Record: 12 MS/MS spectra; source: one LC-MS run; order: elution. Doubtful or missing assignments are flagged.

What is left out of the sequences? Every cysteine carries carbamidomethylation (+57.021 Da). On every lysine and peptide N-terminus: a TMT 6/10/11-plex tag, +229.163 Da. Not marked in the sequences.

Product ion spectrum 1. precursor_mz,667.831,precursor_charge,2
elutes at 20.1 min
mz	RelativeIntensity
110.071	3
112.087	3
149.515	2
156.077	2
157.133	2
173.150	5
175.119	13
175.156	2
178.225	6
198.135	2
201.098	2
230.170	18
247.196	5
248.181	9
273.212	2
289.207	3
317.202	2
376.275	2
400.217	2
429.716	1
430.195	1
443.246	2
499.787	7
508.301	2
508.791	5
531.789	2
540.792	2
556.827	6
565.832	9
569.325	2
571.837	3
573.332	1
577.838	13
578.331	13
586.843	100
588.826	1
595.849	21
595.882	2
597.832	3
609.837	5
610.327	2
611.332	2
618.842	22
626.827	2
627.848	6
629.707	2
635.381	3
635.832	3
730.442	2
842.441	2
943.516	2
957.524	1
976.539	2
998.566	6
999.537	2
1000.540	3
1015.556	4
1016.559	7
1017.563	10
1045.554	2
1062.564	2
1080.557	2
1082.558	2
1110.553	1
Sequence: SGS(ph)M(ox)KDR
Assignment confidence: 0.80
Other contenders: S(ph)GSM(ox)KDR 0.10
Identified fragments, taking the likeliest candidate:
112.087 immonium R-NH3
175.119 y1
230.170 whole tag
289.207 a1
317.202 b1
443.246 b3-H3PO4
531.789 b6-H3PO4++
618.842 parent-H3PO4++
635.832 parent-CH4SO++
730.442 y4-CH4SO
1062.564 b6-H3PO4

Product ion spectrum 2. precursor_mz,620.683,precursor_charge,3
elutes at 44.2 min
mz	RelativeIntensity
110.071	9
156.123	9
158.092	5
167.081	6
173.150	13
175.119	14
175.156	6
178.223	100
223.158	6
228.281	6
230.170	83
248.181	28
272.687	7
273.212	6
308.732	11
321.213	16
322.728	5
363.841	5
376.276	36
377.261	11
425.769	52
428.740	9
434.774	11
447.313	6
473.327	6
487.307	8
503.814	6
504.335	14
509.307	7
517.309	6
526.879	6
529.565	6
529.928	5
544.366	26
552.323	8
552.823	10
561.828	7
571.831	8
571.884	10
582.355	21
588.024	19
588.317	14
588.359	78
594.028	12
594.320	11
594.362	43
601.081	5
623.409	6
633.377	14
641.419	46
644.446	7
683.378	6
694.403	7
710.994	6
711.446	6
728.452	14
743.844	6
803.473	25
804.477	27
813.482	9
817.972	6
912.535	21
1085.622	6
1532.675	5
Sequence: GKHS(ph)PSSPPAK
Assignment confidence: 0.99
Other contenders: -
Identified fragments:
110.071 immonium H
230.170 whole tag
272.687 y3++
321.213 y4++
322.728 b2++
376.276 y1
425.769 b4-H3PO4++
447.313 y2
544.366 y3
588.024 parent-H3PO4+++
623.409 y4-H2O
641.419 y4
644.446 b2
728.452 y5
912.535 y7

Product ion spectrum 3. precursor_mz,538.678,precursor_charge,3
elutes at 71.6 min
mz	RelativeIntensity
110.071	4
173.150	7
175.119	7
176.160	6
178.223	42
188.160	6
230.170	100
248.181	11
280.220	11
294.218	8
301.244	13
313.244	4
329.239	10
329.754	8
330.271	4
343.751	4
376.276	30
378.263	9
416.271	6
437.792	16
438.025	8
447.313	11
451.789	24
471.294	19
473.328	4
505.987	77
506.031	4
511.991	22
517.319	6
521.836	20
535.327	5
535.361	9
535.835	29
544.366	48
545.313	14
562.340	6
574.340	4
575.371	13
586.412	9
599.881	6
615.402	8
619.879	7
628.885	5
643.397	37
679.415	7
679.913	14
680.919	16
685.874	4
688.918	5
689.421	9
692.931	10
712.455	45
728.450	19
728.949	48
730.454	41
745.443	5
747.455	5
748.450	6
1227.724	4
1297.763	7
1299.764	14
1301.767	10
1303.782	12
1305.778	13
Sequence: VSEKPAPAK
Assignment confidence: 0.99
Other contenders: -
Identified fragments:
230.170 whole tag
301.244 a1
329.239 b1
376.276 y1
416.271 b2
447.313 y2
451.789 b4++
517.319 a3
535.361 y6++
535.835 b6++
544.366 y3
545.313 b3
574.340 SEK internal
599.881 y7++
615.402 y4
619.879 b8++
643.397 y8++
712.455 y5

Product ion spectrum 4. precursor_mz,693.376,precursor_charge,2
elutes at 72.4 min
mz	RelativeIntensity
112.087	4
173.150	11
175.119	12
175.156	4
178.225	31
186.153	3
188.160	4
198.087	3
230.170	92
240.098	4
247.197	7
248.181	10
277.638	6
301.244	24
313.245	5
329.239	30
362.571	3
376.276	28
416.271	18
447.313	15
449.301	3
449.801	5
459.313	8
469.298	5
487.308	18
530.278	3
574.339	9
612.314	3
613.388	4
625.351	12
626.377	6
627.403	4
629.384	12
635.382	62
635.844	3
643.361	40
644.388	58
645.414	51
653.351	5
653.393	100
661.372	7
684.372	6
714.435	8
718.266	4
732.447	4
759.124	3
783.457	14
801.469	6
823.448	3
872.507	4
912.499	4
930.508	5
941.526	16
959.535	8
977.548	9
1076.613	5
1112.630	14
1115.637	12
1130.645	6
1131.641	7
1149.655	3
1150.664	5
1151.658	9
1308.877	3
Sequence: VSASS(ph)PTAK
Assignment confidence: 0.95
Other contenders: -
Identified fragments:
230.170 whole tag
301.244 a1
329.239 b1
376.276 y1
416.271 b2
447.313 y2
459.313 a3
469.298 b3-H2O
487.308 b3
574.339 b4
627.403 y4-H2O
643.361 b5-H3PO4
644.388 parent-H3PO4++
645.414 y4
684.372 parent-H2O++
714.435 y5-H3PO4
801.469 y6-H3PO4
872.507 y7-H3PO4
912.499 b8-H3PO4
959.535 y8-H3PO4

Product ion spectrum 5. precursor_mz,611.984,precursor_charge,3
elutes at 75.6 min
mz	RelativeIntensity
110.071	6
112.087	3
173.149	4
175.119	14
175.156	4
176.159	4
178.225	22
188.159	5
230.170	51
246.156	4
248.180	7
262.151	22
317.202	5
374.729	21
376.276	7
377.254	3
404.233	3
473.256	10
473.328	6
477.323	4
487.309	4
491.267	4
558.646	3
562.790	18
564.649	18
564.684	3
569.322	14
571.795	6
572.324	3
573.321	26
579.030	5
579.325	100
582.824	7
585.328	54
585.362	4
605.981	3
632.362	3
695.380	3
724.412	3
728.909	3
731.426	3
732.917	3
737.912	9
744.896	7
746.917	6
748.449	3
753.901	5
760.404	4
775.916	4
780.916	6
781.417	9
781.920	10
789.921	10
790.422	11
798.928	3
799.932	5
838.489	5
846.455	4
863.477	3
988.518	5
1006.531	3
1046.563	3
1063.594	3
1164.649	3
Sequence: SSS(ph)VTSIDKESR
Assignment confidence: 0.90
Other contenders: SS(ph)SVTSIDKESR 0.05
Identified fragments, taking the likeliest candidate:
112.087 immonium R-NH3
175.119 y1
230.170 whole tag
262.151 y2
317.202 b1
374.729 y4++
404.233 b2
473.256 b3-H3PO4
572.324 b4-H3PO4
579.325 parent-H3PO4+++
582.824 y8++
605.981 parent-H2O+++
632.362 y9++
731.426 y4-NH3
737.912 b10-H3PO4++
748.449 y4
760.404 b6-H3PO4
846.455 y5-NH3
863.477 y5
988.518 b8-H3PO4
1046.563 y7-NH3
1063.594 y7
1164.649 y8

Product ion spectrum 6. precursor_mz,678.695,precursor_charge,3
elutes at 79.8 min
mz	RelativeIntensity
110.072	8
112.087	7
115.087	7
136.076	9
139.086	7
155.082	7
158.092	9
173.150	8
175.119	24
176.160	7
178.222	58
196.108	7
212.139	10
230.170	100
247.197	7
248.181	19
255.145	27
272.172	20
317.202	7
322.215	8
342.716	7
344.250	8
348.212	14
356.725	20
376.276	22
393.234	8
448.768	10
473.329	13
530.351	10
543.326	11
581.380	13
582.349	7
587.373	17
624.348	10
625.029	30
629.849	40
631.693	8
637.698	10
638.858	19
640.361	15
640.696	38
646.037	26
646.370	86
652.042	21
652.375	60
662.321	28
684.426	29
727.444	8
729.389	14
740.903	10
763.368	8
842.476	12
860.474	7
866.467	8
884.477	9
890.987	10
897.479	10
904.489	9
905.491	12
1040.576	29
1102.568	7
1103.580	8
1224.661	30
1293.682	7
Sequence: RTRS(ph)PSPTLGESLAPR
Assignment confidence: 0.99
Other contenders: -
Identified fragments:
112.087 immonium R-NH3
158.092 y1-NH3
175.119 y1
230.170 whole tag
255.145 y2-NH3
272.172 y2
322.215 b3++
356.725 b4-H3PO4++
448.768 b6-H3PO4++
543.326 y5
646.037 parent-H3PO4+++
729.389 y7
740.903 b12-H3PO4++
842.476 y8
1040.576 y10
1224.661 y12
1293.682 y13-H3PO4

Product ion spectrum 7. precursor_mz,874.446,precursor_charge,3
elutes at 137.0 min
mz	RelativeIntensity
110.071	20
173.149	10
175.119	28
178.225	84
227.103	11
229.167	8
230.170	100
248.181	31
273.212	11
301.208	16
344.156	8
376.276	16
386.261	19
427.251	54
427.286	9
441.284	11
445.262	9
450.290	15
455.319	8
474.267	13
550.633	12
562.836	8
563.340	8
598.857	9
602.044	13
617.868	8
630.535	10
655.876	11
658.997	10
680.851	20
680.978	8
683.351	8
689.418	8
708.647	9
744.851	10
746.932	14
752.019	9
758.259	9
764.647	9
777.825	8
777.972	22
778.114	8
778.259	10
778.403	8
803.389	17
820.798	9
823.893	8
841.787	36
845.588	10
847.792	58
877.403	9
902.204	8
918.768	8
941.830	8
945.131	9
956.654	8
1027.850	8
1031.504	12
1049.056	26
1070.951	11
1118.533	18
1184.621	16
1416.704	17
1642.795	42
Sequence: AGS(ph)PKPEANLSVEAEEIGER
Assignment confidence: 0.90
Other contenders: -
Identified fragments:
175.119 y1
230.170 whole tag
273.212 a1
301.208 b1
344.156 y3-NH3
427.251 b3-H3PO4
441.284 b5-H3PO4++
474.267 y4
746.932 b11-H3PO4++
803.389 y7
841.787 parent-H3PO4+++
1031.504 y9
1049.056 y17++
1118.533 y10
1416.704 y13
1642.795 y15

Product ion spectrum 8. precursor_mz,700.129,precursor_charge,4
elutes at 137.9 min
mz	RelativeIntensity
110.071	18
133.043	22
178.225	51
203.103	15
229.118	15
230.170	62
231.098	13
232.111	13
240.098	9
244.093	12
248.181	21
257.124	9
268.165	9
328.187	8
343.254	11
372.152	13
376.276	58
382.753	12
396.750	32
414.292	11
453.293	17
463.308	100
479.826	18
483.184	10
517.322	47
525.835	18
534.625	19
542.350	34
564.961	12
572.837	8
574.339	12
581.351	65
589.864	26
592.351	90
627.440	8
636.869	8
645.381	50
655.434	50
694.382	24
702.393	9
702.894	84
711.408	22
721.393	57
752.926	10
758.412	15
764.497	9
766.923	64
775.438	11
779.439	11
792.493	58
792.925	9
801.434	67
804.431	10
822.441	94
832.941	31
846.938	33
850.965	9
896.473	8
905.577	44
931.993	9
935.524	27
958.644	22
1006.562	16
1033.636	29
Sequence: LAQIHIQQQDQCVAITEESK
Assignment confidence: 0.99
Other contenders: -
Identified fragments:
110.071 immonium H
133.043 immonium C(cam)
203.103 TE-CO internal
230.170 whole tag
231.098 TE internal
244.093 QD internal
257.124 QQ internal
343.254 b1
372.152 QQD internal
376.276 y1
396.750 b5++
414.292 b2
453.293 b6++
463.308 y2
517.322 b7++
542.350 b3
572.837 b8-NH3++
574.339 y3-H2O
581.351 b8++
592.351 y3
627.440 a4
636.869 b9-NH3++
645.381 b9++
655.434 b4
694.382 b10-NH3++
702.894 b10++
721.393 y4
758.412 b11-NH3++
764.497 a5
766.923 b11++
792.493 b5
804.431 y5-H2O
822.441 y5
846.938 b12++
896.473 b13++
905.577 b6
931.993 b14++
935.524 y6
1006.562 y7
1033.636 b7

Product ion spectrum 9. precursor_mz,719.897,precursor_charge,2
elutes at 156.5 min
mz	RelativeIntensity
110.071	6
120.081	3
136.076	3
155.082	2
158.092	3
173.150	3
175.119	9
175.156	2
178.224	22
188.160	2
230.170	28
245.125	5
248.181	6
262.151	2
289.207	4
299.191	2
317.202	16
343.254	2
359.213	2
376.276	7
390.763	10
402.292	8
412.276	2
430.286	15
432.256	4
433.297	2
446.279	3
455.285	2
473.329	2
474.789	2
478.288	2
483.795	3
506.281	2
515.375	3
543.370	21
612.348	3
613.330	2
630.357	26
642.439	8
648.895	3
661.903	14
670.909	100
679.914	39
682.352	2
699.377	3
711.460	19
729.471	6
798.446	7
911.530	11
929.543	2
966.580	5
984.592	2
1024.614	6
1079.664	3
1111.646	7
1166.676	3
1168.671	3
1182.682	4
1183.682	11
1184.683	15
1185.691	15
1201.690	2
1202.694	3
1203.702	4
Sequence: SILVS(ph)PTGLSR
Assignment confidence: 0.99
Other contenders: -
Identified fragments:
158.092 y1-NH3
175.119 y1
230.170 whole tag
245.125 y2-NH3
262.151 y2
289.207 a1
317.202 b1
402.292 a2
412.276 b2-H2O
430.286 b2
432.256 y4
515.375 a3
543.370 b3
612.348 y6-H2O
613.330 y6-NH3
630.357 y6
642.439 b4
670.909 parent-H3PO4++
699.377 y7-H3PO4
711.460 b5-H3PO4
798.446 y8-H3PO4
911.530 y9-H3PO4
966.580 b8-H3PO4
1024.614 y10-H3PO4
1079.664 b9-H3PO4

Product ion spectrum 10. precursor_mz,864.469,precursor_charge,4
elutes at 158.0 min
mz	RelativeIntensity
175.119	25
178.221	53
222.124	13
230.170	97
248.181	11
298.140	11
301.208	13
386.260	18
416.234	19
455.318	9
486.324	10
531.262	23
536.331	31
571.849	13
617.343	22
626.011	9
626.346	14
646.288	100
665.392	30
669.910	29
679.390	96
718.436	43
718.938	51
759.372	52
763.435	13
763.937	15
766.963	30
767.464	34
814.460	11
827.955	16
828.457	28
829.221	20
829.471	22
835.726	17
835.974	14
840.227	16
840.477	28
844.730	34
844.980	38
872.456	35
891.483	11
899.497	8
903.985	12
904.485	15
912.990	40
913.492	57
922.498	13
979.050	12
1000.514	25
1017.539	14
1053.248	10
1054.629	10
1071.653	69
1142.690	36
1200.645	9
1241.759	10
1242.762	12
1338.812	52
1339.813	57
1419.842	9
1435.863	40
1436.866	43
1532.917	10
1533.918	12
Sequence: ADDDIIQKPAETS(ph)PPPVAPKPMTLR
Assignment confidence: 0.90
Other contenders: ADDDIIQKPAET(ph)SPPPVAPKPMTLR 0.10
Identified fragments, taking the likeliest candidate:
175.119 y1
230.170 whole tag
298.140 PAE internal
301.208 b1
416.234 b2
455.318 KP internal
486.324 QK internal
531.262 b3
536.331 y7++
571.849 y8++
617.343 y5
646.288 b4
669.910 y10++
679.390 b8++
718.436 y11++
718.938 y11++ isotope
759.372 b5
763.435 b10++
763.937 b10++ isotope
766.963 y12++
767.464 y12++ isotope
827.955 b11++
828.457 b11++ isotope
872.456 b6
899.497 y20+++
912.990 b13-H3PO4++
913.492 b13-H3PO4++ isotope
1000.514 b7
1054.629 y7-NH3
1071.653 y7
1142.690 y8
1241.759 y9
1242.762 y9 isotope
1338.812 y10
1339.813 y10 isotope
1435.863 y11
1436.866 y11 isotope
1532.917 y12
1533.918 y12 isotope

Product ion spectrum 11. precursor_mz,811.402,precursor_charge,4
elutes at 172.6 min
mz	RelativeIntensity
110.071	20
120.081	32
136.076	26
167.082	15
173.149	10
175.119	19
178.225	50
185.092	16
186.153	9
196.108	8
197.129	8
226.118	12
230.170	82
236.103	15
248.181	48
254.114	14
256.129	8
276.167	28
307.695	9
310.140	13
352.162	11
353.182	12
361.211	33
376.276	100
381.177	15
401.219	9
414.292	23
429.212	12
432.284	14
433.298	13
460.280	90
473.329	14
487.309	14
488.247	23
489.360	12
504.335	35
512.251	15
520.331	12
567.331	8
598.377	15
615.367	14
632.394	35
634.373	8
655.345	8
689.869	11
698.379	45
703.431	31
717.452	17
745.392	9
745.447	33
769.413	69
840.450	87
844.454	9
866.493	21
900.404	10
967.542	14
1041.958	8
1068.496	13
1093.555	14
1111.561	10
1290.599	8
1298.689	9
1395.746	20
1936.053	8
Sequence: MVPPDAPSSVSTGS(ph)PQPPSFTYAQQK
Assignment confidence: 0.50
Other contenders: MVPPDAPSSVS(ph)TGSPQPPSFTYAQQK 0.15; MVPPDAPS(ph)SVSTGSPQPPSFTYAQQK 0.15; MVPPDAPSS(ph)VSTGSPQPPSFTYAQQK 0.05
Identified fragments, taking the likeliest candidate:
120.081 immonium F
136.076 immonium Y
167.082 PS-H2O internal
185.092 PS internal
197.129 VP internal
226.118 PQ internal
230.170 whole tag
256.129 APS internal
310.140 PPD internal
361.211 b1
376.276 y1
381.177 PPDA internal
429.212 PPSF internal
432.284 a2
460.280 b2
487.309 y2-NH3
504.335 y2
615.367 y3-NH3
632.394 y3
689.869 y10-NH3++
698.379 y10++
703.431 y4
769.413 b5
840.450 b6
866.493 y5
967.542 y6
1093.555 b9-H2O
1111.561 b9
1298.689 y9
1395.746 y10

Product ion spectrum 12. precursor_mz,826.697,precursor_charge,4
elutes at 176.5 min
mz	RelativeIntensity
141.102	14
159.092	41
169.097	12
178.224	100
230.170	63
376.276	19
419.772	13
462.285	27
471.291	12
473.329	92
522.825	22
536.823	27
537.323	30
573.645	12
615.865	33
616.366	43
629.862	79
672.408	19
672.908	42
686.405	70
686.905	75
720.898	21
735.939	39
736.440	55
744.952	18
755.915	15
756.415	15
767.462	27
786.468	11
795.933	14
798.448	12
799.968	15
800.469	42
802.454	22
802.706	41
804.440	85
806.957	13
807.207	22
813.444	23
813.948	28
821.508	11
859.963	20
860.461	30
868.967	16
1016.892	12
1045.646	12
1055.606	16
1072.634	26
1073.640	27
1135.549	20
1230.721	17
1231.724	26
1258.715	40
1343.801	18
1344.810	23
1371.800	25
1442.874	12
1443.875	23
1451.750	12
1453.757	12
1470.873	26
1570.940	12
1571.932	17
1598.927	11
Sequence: LIRPEYAWIVQPASGAVSDRPGAS(ph)PK
Assignment confidence: 0.85
Other contenders: none of these 0.15
Identified fragments:
159.092 immonium W
230.170 whole tag
376.276 y1
419.772 b5++
462.285 y7-H3PO4++
473.329 y2
536.823 b7++
537.323 b7++ isotope
629.862 b8++
686.405 b9++
686.905 b9++ isotope
735.939 b10++
736.440 b10++ isotope
755.915 y14-H3PO4++
756.415 y14-H3PO4++ isotope
767.462 y6-H3PO4
799.968 b11++
804.440 y15-H3PO4++
821.508 b5-NH3
1055.606 b7-NH3
1072.634 b7
1073.640 b7 isotope
1230.721 a8
1258.715 b8
1343.801 a9
1344.810 a9 isotope
1371.800 b9
1442.874 a10
1470.873 b10
1570.940 a11
1571.932 a11 isotope
1598.927 b11

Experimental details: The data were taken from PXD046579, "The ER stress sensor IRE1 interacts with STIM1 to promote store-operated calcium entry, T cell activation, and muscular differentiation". Material from Mus musculus was analysed. Phosphoproteomic comparison of IRE1 knockout mouse embryonic fibroblasts with knockout cells re-expressing HA-tagged IRE1, grown in 25 mM glucose medium. Biological replicates of both genotypes were TMT-labelled, pooled and analysed in a single multiplexed run after phosphopeptide enrichment. Lysis, trypsin digestion, TMT labelling, pooling, Fe-NTA phosphopeptide enrichment; nanoLC C18 180 min gradient on Orbitrap Fusion Lumos, DDA with HCD MS2 in Orbitrap. Conditions of this sample: strain: mouse embryonic fibroblasts; material: cells; medium: 25 mM glucose medium; extract: Fe-NTA phosphopeptide enrichment; mixed genotypes: IRE1 knockout and IRE1 knockout with IRE1-HA re-expression. Protein cleavage by trypsin. Data were collected with HCD fragmentation on Orbitrap Fusion Lumos.